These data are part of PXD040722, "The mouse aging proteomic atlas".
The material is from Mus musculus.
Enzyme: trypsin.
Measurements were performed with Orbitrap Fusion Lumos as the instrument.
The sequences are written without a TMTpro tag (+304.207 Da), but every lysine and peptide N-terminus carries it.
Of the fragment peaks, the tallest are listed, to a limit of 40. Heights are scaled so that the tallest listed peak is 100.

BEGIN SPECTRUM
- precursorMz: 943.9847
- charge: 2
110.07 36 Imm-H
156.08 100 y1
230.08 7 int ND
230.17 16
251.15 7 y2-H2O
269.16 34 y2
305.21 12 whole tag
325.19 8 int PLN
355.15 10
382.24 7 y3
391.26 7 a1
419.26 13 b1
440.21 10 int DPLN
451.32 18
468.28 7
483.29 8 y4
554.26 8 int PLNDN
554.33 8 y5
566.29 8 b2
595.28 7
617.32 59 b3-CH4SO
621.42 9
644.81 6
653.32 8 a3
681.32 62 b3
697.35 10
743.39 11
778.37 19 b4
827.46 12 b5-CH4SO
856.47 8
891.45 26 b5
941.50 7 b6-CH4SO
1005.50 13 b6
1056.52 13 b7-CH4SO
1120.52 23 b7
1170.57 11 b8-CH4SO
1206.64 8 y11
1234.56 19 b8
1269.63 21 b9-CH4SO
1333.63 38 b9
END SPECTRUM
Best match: NM[+15.9949]DPLNDNVATLLH - 99%
Modified residues: oxidation on M2
Formula: C74[13C]7H132N20[15N]2O27S
Explained intensity: 86%
Backbone bonds with an ion: 13 of 13
Neutral mass: 1885.955 Da
Order not shown by the fragments: none